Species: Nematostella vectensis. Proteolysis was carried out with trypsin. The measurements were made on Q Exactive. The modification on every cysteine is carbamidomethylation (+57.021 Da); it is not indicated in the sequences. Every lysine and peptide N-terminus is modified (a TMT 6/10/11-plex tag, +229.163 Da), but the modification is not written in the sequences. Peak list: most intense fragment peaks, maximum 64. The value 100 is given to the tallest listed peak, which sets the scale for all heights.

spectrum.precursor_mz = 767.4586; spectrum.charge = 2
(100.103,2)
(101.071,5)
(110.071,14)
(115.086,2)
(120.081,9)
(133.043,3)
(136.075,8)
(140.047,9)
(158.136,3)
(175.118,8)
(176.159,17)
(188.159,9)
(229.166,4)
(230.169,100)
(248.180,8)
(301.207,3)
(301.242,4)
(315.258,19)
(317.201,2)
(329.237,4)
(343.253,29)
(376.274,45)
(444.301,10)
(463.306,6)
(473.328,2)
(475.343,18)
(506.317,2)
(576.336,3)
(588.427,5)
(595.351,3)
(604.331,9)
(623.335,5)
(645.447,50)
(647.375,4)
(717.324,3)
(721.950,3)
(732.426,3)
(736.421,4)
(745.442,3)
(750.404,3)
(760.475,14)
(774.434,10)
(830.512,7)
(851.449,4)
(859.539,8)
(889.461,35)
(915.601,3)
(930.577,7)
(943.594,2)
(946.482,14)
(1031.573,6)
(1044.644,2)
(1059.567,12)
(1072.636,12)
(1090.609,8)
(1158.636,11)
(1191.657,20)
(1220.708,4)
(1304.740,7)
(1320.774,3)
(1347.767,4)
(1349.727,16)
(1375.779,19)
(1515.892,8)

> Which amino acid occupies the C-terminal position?
K (lysine).

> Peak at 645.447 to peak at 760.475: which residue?
Here the gap is 115.028, a match for aspartate (D) with its residue mass of 115.027.

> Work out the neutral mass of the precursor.
In daltons, 1532.903, from (m/z − 1.00728) × 2.

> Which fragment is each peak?
376.274	y1 +K
475.343	y2 +V
588.427	y3 +I
645.447	y4 +G
760.475	y5 +D
859.539	y6 +V
930.577	y7 +A
1090.609	y8 +C
1191.657	y9 +T
343.253	b1 +I
444.301	b2 +T
604.331	b3 +C
774.434	b5 +AV
889.461	b6 +D
946.482	b7 +G
1059.567	b8 +I
1158.636	b9 +V
315.258	a1
576.336	a3
1031.573	a8
133.043	imm. C(cam)
230.169	tag ion

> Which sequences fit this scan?
1) ITCAVDGIVK (99%)

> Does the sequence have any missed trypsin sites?
There are none.

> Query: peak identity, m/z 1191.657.
At m/z 1191.657: y9, corresponding to the last 9 residues (TCAVDGIVK), charge 1+.